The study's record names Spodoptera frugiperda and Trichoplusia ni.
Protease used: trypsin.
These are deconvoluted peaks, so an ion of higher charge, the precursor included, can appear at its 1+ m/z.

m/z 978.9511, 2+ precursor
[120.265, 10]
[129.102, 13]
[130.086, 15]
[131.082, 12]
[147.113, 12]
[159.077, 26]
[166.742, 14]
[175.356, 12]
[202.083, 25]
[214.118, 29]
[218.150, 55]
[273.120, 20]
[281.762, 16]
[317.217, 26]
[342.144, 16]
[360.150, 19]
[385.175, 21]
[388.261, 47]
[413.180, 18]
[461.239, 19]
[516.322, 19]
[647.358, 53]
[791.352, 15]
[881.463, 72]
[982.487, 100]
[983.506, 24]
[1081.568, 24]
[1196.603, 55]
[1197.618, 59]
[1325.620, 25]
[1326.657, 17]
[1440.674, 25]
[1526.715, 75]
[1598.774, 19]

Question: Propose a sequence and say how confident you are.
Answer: SANSASNEDVTSFMQAVAK - 99%

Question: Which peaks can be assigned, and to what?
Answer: 982.487 = y9, 1526.715 = y14, 881.463 = y8, 1196.603 = y11, 218.150 = y2, 647.358 = y6, 388.261 = y4, 159.077 = b2, 317.217 = y3, 202.083 = internal-NS, 1325.620 = y12, 1081.568 = y10, 273.120 = b3, 360.150 = b4, 516.322 = y5, 413.180 = b5-H2O, 342.144 = b4-H2O, 130.086 = y1-NH3, 129.102 = y1-H2O, 147.113 = y1, 131.082 = a2

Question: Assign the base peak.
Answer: The ion y9 accounts for m/z 982.487: the last 9 residues (TSFMQAVAK), charge 1+.

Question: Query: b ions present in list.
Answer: b2, b3 and b4.

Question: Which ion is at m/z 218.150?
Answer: Ion y2 is the peak at m/z 218.150: the last 2 residues (AK), charge 1+.

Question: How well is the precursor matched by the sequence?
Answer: Theory gives m/z 978.9520; the error is then -0.9 ppm.